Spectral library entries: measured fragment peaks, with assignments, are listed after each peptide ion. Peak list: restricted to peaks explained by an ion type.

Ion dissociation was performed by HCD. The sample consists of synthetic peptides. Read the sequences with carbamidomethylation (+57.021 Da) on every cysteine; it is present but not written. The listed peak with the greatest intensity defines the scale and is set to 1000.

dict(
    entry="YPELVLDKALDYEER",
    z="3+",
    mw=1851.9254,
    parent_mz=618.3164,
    data=[(136.076, 228, "imm. Y"), (157.134, 31, "internal-AL-CO"), (175.119, 23, "y1"), (185.129, 38, "internal-AL"), (199.108, 17, "internal-PE-CO"), (215.139, 11, "internal-EL-CO"), (227.103, 58, "internal-PE"), (233.129, 114, "a2"), (243.134, 15, "internal-EL"), (244.129, 15, "internal-DK"), (261.124, 112, "b2"), (304.162, 65, "y2"), (340.187, 42, "internal-PEL"), (390.167, 68, "b3"), (412.694, 12, "y6^2"), (428.251, 13, "internal-LDKA"), (433.205, 28, "y3"), (439.256, 27, "internal-PELV"), (448.212, 14, "y7^2"), (475.256, 25, "a4"), (503.251, 46, "b4"), (506.280, 32, "b9-H2O^2"), (512.260, 58, "y8^2"), (515.285, 44, "b9^2"), (552.341, 13, "internal-PELVL"), (563.962, 1000, "y14^3"), (569.773, 61, "y9^2"), (571.827, 22, "b10^2"), (574.325, 17, "a5"), (596.269, 141, "y4"), (602.320, 59, "b5"), (612.316, 44, "p-H2O^3"), (612.645, 108, "p-NH3^3"), (626.315, 183, "y10^2"), (629.340, 60, "b11^2"), (667.367, 16, "internal-PELVLD"), (675.850, 237, "y11^2"), (711.295, 176, "y5"), (715.404, 23, "b6"), (732.392, 247, "y12^2"), (775.391, 14, "b13^2"), (787.908, 52, "y13-H2O^2"), (796.913, 386, "y13^2"), (824.380, 115, "y6"), (830.432, 39, "b7"), (845.440, 317, "y14^2"), (895.417, 79, "y7"), (958.524, 22, "b8"), (1023.513, 13, "y8"), (1029.559, 14, "b9"), (1138.538, 14, "y9")]
)
How sure: almost certain